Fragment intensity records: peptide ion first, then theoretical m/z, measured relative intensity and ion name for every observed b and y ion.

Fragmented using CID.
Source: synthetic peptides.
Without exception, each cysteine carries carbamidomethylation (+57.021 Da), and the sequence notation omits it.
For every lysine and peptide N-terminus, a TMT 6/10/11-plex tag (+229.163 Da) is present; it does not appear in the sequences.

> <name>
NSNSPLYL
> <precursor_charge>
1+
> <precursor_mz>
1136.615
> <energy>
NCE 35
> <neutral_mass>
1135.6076
1005.520 ... 100 [b7]
842.457 ... 49 [b6]
632.320 ... 41 [b4]
545.288 ... 15 [b3]
431.245 ... 5 [b2]
344.213 ... 4 [b1]
729.373 ... 3 [b5]
505.302 ... 2 [y4]

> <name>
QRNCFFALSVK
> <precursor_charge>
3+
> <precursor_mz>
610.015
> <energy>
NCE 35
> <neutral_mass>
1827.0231
577.292 ... 100 [b7^2]
562.376 ... 81 [y3]
541.774 ... 57 [b6^2]
677.350 ... 43 [b9^2]
376.276 ... 42 [y1]
675.460 ... 38 [y4]
633.834 ... 35 [b8^2]
475.344 ... 31 [y2]
746.497 ... 25 [y5]
468.240 ... 15 [b5^2]
726.885 ... 12 [b10^2]
735.908 ... 9 [y10^2]
394.705 ... 6 [b4^2]
893.566 ... 6 [y6]
1153.577 ... 6 [b7]
520.821 ... 5 [y7^2]
314.690 ... 4 [b3^2]
257.669 ... 3 [b2^2]
628.373 ... 3 [b3]
358.229 ... 2 [b1]
514.330 ... 2 [b2]
657.858 ... 2 [y9^2]
935.472 ... 2 [b5]
1082.540 ... 2 [b6]
1452.762 ... 2 [b10]
788.404 ... 1 [b4]
1040.634 ... 1 [y7]
1266.661 ... 1 [b8]

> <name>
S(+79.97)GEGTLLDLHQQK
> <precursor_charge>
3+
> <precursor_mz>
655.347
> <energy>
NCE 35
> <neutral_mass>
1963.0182
632.393 ... 100 [y3]
441.772 ... 77 [y5^2]
504.334 ... 70 [y2]
385.230 ... 59 [y4^2]
1082.497 ... 57 [b8]
376.276 ... 46 [y1]
730.853 ... 46 [b11^2]
784.436 ... 30 [y12^2]
666.824 ... 18 [b10^2]
769.452 ... 18 [y4]
794.882 ... 18 [b12^2]
691.404 ... 17 [y10^2]
612.369 ... 14 [y8^2]
1195.581 ... 14 [b9]
499.285 ... 13 [y6^2]
583.233 ... 12 [b3]
967.470 ... 11 [b7]
397.169 ... 10 [b1]
854.386 ... 9 [b6]
555.827 ... 8 [y7^2]
755.925 ... 5 [y11^2]
882.536 ... 5 [y5]
997.563 ... 5 [y6]
640.254 ... 4 [b4]
316.700 ... 3 [y3^2]
454.190 ... 2 [b2]
741.302 ... 2 [b5]
1110.647 ... 1 [y7]

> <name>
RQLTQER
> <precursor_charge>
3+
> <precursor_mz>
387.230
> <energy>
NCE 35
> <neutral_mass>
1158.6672
493.285 ... 100 [b6^2]
175.119 ... 36 [y1]
533.268 ... 22 [y4]
432.220 ... 20 [y3]
428.764 ... 18 [b5^2]
364.734 ... 16 [b4^2]
646.352 ... 8 [y5]
193.639 ... 7 [b1^2]
257.669 ... 7 [b2^2]
304.162 ... 7 [y2]
314.211 ... 7 [b3^2]
267.138 ... 4 [y4^2]
774.410 ... 3 [y6]
514.330 ... 2 [b2]
627.414 ... 1 [b3]

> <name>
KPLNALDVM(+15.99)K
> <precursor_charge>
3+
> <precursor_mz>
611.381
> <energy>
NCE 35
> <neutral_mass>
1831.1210
655.416 ... 100 [b8^2]
548.368 ... 96 [b6^2]
491.826 ... 82 [b5^2]
737.406 ... 52 [y4]
523.311 ... 51 [y2]
622.380 ... 47 [y3]
587.428 ... 40 [b1]
376.276 ... 32 [y1]
294.218 ... 22 [b1^2]
728.934 ... 20 [b9^2]
399.286 ... 17 [b3^2]
623.357 ... 17 [y9^2]
850.491 ... 15 [y5]
1245.707 ... 10 [y9]
921.528 ... 9 [y6]
797.565 ... 7 [b3]
982.645 ... 7 [b5]
1210.756 ... 6 [b7]
311.693 ... 5 [y3^2]
425.749 ... 4 [y5^2]
911.608 ... 4 [b4]
1035.571 ... 4 [y7]
1095.729 ... 4 [b6]
342.744 ... 3 [b2^2]
369.207 ... 3 [y4^2]
456.308 ... 3 [b4^2]
188.642 ... 2 [y1^2]
262.159 ... 2 [y2^2]
461.267 ... 2 [y6^2]
684.481 ... 2 [b2]
574.831 ... 1 [y8^2]

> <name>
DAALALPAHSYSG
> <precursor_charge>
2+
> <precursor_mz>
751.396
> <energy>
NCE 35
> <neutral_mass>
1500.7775
671.393 ... 100 [b5]
784.477 ... 91 [b6]
588.832 ... 90 [b10^2]
718.315 ... 58 [y7]
545.316 ... 55 [b9^2]
952.567 ... 23 [b8]
550.226 ... 17 [y5]
600.355 ... 17 [b4]
670.364 ... 11 [b11^2]
621.263 ... 10 [y6]
831.400 ... 10 [y8]
487.271 ... 9 [b3]
345.197 ... 5 [b1]
416.234 ... 5 [b2]
881.529 ... 3 [b7]
902.437 ... 3 [y9]
1089.625 ... 3 [b9]
508.264 ... 2 [y10^2]
543.783 ... 1 [y11^2]
1015.521 ... 1 [y10]
1086.558 ... 1 [y11]
1157.595 ... 1 [y12]